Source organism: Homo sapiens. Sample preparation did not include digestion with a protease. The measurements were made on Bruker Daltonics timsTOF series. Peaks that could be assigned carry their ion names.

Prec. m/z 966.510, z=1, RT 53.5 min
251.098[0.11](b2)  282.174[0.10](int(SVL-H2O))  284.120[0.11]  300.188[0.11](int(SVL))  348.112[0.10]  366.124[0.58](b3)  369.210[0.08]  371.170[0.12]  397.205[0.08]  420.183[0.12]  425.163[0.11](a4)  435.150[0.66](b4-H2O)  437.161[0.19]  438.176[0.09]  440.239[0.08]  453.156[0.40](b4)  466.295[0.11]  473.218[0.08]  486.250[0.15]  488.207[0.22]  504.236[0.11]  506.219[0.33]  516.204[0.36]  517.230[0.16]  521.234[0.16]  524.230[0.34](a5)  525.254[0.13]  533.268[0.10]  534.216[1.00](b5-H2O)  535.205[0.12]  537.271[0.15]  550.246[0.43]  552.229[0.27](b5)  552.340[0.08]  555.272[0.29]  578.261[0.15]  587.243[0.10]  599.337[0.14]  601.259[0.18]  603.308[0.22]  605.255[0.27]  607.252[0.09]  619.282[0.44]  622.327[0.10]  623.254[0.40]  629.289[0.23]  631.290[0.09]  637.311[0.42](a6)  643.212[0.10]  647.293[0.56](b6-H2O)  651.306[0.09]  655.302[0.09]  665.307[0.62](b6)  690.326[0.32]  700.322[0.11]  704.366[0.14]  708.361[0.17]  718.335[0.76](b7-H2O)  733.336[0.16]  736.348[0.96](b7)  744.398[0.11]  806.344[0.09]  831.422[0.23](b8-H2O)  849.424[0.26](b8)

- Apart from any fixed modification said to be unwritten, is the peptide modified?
  No modifications to list.

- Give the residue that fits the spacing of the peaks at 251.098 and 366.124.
  Gap of 115.026 observed, consistent with residue mass 115.027 for aspartate (D).

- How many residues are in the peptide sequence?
  9 amino acid residues.

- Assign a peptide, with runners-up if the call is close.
  SYDSVLALV (99%)

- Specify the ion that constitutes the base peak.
  You are looking at b5-H2O at m/z 534.216, which corresponds to the first 5 residues (SYDSV), charge 1+ after loss of water.

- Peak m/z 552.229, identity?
  The peak at m/z 552.229 is the ion b5, which here means the first 5 residues (SYDSV), charge 1+.